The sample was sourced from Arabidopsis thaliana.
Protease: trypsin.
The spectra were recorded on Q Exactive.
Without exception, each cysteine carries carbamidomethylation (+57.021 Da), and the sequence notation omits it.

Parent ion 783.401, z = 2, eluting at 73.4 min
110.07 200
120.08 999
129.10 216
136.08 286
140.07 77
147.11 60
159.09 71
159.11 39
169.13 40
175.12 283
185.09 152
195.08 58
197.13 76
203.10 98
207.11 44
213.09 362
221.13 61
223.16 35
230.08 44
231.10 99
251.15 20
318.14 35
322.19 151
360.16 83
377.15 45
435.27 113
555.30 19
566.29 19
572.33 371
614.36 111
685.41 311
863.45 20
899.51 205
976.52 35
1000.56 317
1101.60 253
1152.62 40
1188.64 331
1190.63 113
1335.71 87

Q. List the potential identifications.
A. ETFSTTDVLHIFR - 99%

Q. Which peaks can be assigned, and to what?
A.
110.07 → immonium H
120.08 → immonium F
175.12 → y1
203.10 → a2
213.09 → b2-H2O
223.16 → int LH-CO
231.10 → b2
251.15 → int LH
322.19 → y2
360.16 → b3-H2O
435.27 → y3
555.30 → y4-NH3
572.33 → y4
685.41 → y5
899.51 → y7
1000.56 → y8
1101.60 → y9
1188.64 → y10
1335.71 → y11

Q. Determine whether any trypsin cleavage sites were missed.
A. Zero.